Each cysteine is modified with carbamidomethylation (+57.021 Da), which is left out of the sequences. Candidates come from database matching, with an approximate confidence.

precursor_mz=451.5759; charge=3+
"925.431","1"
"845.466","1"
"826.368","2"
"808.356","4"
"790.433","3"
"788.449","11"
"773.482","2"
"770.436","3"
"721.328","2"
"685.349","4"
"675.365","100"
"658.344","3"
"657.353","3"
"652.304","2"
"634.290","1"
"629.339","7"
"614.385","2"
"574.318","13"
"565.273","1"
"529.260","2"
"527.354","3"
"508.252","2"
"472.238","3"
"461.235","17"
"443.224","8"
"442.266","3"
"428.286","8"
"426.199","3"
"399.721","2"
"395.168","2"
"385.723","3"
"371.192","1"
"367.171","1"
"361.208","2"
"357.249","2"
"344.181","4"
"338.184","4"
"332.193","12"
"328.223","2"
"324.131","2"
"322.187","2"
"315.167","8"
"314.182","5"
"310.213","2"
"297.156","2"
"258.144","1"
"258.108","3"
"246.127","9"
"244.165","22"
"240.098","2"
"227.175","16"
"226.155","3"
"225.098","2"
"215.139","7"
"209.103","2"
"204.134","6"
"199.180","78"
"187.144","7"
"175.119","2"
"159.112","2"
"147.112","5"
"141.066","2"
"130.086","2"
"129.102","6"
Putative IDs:
1. ADAHLGSSSVALPK	0.99
Modifications: none
Elemental formula: C58H97N17O20
Monoisotopic mass: 1351.7096 Da
Mass error: -2.7 ppm
Share of listed intensity explained: 21%
From protein: Torsin-1A-interacting protein 2 (TOR1AIP2, Q8NFQ8)
Species: Homo sapiens
Measured neutral mass: 1351.706 Da
Labelled peaks: 147.112: y1 | 244.165: y2 | 357.249: y3 | 428.286: y4 | 527.354: y5 | 614.385: y6 | 788.449: y8 | 845.466: y9 | 258.108: b3 | 395.168: b4 | 508.252: b5 | 565.273: b6 | 652.304: b7 | 826.368: b9 | 925.431: b10 | 129.102: y1-18 | 130.086: y1-17 | 226.155: y2-18 | 770.436: y8-18 | 385.723: y8-18^2+ | 240.098: b3-18 | 634.290: b7-18 | 721.328: b8-18 | 808.356: b9-18 | 367.171: a4
Another precursor seems to contribute: LITLEQGK [z=2] - 204.134: y2 | 227.175: b2 | 328.223: b3 | 332.193: y3 | 461.235: y4 | 574.318: y5 | 675.365: y6

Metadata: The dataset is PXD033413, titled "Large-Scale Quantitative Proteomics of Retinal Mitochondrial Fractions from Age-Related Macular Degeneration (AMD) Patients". The biological material was derived from Homo sapiens. The protein sample was treated with trypsin for digestion. Acquired on Orbitrap Fusion Lumos.